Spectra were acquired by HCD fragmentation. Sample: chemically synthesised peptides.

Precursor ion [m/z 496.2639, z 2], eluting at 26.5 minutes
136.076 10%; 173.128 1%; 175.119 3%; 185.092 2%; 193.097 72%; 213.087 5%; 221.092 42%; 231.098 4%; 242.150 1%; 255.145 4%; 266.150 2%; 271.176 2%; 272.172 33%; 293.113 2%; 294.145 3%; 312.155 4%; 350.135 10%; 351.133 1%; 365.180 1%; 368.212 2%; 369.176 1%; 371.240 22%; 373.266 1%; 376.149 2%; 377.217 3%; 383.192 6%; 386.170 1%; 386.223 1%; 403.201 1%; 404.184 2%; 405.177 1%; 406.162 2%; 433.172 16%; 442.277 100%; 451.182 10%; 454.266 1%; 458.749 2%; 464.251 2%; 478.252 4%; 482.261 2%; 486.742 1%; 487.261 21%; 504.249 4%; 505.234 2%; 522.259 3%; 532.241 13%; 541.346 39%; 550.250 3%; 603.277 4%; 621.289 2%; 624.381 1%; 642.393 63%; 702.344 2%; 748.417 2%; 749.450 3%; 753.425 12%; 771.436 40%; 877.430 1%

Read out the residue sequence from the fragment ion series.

The precursor appears at m/z 496.2639 with charge 2+; its neutral mass is 990.513 Da.

y ladder (C-terminus first), start = water + proton (19.018):
y1 175.119: +156.101 = R
y2 272.172: +97.053 = P
y3 371.240: +99.068 = V
y4 442.277: +71.037 = A
y5 541.346: +99.069 = V
y6 642.393: +101.047 = T
y7 771.436: +129.043 = E
Spacing between the final y ion and MH+: 220.08 = a gap that may be G + Y (this step gives no order)

Series: b; read from: N-terminus; start: a proton (1.007):
b2 221.092: +220.085 = a gap that may be G + Y (this step gives no order)
b3 350.135: +129.043 = E
b4 451.182: +101.047 = T
b5 550.250: +99.068 = V
b6 621.289: +71.039 = A
Going from the last b ion to the whole peptide (MH+ minus water): 352.22 = unidentified residues

Putting the steps together: (220.085 Da)ETVAVPR. This is not a full sequence.

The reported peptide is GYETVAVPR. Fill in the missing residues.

Gap 220.085 -> GY (220.085)
Whole peptide: calculated 990.513 Da, measured 990.513.

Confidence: high, 99%
Marked peaks: 136.076 -> imm. Y; 175.119 -> y1; 193.097 -> a2; 213.087 -> int(ET-H2O); 221.092 -> b2; 231.098 -> int(ET); 255.145 -> y2-NH3; 271.176 -> y5^2+; 272.172 -> y2; 293.113 -> int(YE); 350.135 -> b3; 371.240 -> y3; 377.217 -> y7-H2O^2+; 386.223 -> y7^2+; 433.172 -> b4-H2O; 442.277 -> y4; 451.182 -> b4; 458.749 -> y8-H2O^2+; 487.261 -> prec-H2O^2+; 522.259 -> a5; 532.241 -> b5-H2O; 541.346 -> y5; 550.250 -> b5; 603.277 -> b6-H2O; 621.289 -> b6; 624.381 -> y6-H2O; 642.393 -> y6; 702.344 -> b7-H2O; 753.425 -> y7-H2O; 771.436 -> y7